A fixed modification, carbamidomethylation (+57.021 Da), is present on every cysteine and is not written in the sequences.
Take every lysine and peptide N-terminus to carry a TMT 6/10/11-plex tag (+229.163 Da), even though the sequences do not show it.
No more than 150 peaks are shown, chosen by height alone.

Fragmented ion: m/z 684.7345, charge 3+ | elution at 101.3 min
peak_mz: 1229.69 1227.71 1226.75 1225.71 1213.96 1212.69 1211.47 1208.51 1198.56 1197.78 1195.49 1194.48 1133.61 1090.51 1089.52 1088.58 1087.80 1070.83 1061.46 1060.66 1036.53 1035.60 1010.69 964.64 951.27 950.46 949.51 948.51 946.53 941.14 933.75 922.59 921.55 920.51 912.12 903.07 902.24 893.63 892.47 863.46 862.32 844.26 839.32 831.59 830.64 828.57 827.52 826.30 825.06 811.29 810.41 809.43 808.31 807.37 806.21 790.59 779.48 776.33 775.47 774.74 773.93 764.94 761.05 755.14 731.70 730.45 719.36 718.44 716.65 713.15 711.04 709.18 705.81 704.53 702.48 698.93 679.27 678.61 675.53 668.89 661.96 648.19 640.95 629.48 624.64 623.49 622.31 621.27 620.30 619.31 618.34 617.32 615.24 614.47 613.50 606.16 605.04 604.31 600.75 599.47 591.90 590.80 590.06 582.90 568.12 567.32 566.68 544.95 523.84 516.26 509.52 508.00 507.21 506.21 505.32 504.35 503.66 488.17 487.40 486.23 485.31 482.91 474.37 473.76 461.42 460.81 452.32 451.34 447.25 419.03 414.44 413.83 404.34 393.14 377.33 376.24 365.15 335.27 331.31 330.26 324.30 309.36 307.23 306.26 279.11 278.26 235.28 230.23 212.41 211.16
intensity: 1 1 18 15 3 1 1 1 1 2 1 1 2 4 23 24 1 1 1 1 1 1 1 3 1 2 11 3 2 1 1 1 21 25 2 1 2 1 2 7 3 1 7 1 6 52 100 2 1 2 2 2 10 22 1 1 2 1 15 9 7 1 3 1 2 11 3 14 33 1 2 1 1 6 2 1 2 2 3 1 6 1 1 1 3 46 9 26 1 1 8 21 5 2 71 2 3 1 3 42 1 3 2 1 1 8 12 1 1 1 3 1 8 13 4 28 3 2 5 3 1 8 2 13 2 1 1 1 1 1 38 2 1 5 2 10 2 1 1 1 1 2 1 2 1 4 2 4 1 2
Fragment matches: 376.24 [y1 +K], 504.35 [y2 +Q], 617.32 [y3 +I], 730.45 [y4 +L], 827.52 [y5 +P], 414.44 [y5^2+], 964.64 [y6 +H], 482.91 [y6^2+], 566.68 [y8^2+ +PA], 623.49 [y9^2+ +L], 716.65 [y11^2+ +GE], 773.93 [y12^2+ +N[Deamidated]], 393.14 [b1 +Y], 506.21 [b2 +I], 621.27 [b3 +N[Deamidated]], 807.37 [b5 +GE], 920.51 [b6 +L], 1088.58 [b8 +PA], 1225.71 [b9 +H], 613.50 [b9^2+], 661.96 [b10^2+ +P], 718.44 [b11^2+ +L], 774.74 [b12^2+ +I], 599.47 [y3-H2O], 892.47 [a6], 377.33 [y1 13C], 505.32 [y2 13C], 618.34 [y3 13C], 622.31 [b3 13C], 808.31 [b5 13C], 828.57 [y5 13C]
Best candidate: YIN[Deamidated]GELPAHPLIQK
Confidence: very high
Next best: none in contention
Modified residues: deamidation on N3
Elemental formula: C90[13C]8H156N20[15N]2O25
Monoisotopic mass: 2051.1821 Da
Intensity explained: 68%
Bond coverage: 11 of 13
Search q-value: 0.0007
Protein's organism: Paratrimastix pyriformis
Observed mass: 2051.182 Da

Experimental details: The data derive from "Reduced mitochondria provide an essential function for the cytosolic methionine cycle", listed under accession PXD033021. The sample was sourced from Paratrimastix pyriformis. Recorded for this sample: material: cells; tmt channels: differential centrifugation subcellular fractions (LOPIT). Digestion protease: trypsin. Fragmentation was carried out by CID, with Orbitrap Fusion as the instrument. Fragment tolerance: 0.5 m/z.